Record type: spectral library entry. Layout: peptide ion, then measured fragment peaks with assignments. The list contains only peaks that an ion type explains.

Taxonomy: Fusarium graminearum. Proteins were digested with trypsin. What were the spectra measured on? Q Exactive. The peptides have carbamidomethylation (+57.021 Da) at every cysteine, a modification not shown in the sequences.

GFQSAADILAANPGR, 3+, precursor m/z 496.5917
120.081/0.36 <imm(F)>
158.093/0.06 <y1-NH3>
159.077/0.07 <internal SA>
175.120/0.31 <y1>
177.103/0.41 <a2>
185.129/0.05 <internal LA>
205.098/0.16 <b2>
312.167/0.24 <y3-NH3>
329.194/0.33 <y3>
333.158/0.08 <b3>
345.141/0.08 <internal SAAD>
426.211/0.08 <y4-NH3>
443.238/0.27 <y4>
514.275/0.60 <y5>
568.283/0.07 <y6-NH3>
585.312/1.00 <y6>
659.281/0.05 <b7-H2O>
677.293/0.09 <b7>
698.396/0.34 <y7>
790.373/0.07 <b8>
811.481/0.07 <y8>
Chance of being right: 0.99

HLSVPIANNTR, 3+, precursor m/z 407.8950
86.097/0.28 <imm(L/I)>
87.056/0.06 <imm(N)>
110.072/0.27 <imm(H)>
158.093/0.05 <y1-NH3>
175.119/0.17 <y1>
183.150/0.12 <internal PI-CO>
186.088/0.04 <internal AN>
211.144/0.03 <internal PI>
216.099/0.03 <internal NT>
223.156/0.12 <a2>
251.151/0.39 <b2>
259.141/0.05 <y2-NH3>
267.656/0.07 <b5++>
276.168/0.06 <y2>
320.173/0.15 <b3-H2O>
338.183/0.18 <b3>
373.184/0.07 <y3-NH3>
390.211/0.11 <y3>
419.241/0.57 <b4-H2O>
437.252/1.00 <b4>
487.227/0.08 <y4-NH3>
504.254/0.37 <y4>
516.298/0.03 <b5-H2O>
534.306/0.04 <b5>
558.265/0.12 <y5-NH3>
575.291/0.98 <y5>
647.391/0.06 <b6>
688.377/0.13 <y6>
Chance of being right: 0.99

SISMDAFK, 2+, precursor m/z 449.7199
84.082/0.03 <imm(K-NH3)>
86.097/0.25 <imm(L/I)>
104.054/0.02 <imm(M)>
120.081/0.09 <imm(F)>
129.103/0.05 <y1-H2O>
130.087/0.04 <y1-NH3>
147.113/0.08 <y1>
173.129/1.00 <a2>
187.072/0.01 <internal DA>
191.085/0.04 <internal SM-CO>
201.124/0.08 <b2>
219.081/0.05 <internal SM>
276.172/0.01 <y2-H2O>
294.182/0.12 <y2>
318.113/0.02 <internal MDA>
334.107/0.11 <internal SMD>
334.143/0.01 <internal DAF>
365.218/0.06 <y3>
405.145/0.08 <internal SMDA>
480.246/0.05 <y4>
611.289/0.02 <y5>
698.320/0.19 <y6>
Chance of being right: 0.99